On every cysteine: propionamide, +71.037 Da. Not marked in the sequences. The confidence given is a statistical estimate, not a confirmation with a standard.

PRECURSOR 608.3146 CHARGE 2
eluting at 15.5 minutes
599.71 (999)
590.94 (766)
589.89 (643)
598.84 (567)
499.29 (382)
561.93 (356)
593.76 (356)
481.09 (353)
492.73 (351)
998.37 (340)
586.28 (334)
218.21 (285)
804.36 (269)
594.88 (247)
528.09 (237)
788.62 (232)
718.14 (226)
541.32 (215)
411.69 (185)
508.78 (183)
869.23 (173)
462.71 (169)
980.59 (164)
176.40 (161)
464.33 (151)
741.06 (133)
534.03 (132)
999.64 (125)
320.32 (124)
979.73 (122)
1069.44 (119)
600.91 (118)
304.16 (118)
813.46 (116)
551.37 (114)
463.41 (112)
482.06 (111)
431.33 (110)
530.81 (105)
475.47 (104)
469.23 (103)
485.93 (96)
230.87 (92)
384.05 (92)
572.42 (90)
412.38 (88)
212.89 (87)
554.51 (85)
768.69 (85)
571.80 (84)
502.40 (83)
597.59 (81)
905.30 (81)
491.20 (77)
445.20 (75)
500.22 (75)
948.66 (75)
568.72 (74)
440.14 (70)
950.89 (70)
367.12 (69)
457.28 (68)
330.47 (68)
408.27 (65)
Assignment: (pyro)-QAQTSIEKEAK 99%
Modified residues: cyclisation to pyroglutamate on the N-terminus | Molecular formula: C51H86N14O20 | Calculated monoisotopic mass: 1214.6143 Da | Precursor mass error: +0.3 ppm | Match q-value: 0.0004 | Protein's organism: Eubacterium maltosivorans | Measured neutral mass: 1214.615 Da | Stretches of unproven order: Q1-Q3, I6-E7
Explained peaks: y(2) 218.21; a(4) 384.05; y(4)-H2O 457.28; b(5)-H2O 481.09; b(5) 499.29; b(5)+i 500.22; parent-H2O^2 599.71; b(7) 741.06; y(7) 804.36; b(8) 869.23; y(8) 905.30; b(9) 998.37; b(10) 1069.44

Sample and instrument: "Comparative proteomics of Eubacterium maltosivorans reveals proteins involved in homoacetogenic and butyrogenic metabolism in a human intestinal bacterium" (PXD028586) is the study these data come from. The sample was taken from Eubacterium maltosivorans. Recorded for this sample: material: cells; time: late exponential phase. For digestion, trypsin was used. Fragmentation was carried out by CID, with LTQ Orbitrap as the instrument. Fragment masses are of low resolution, good to about 0.5 m/z.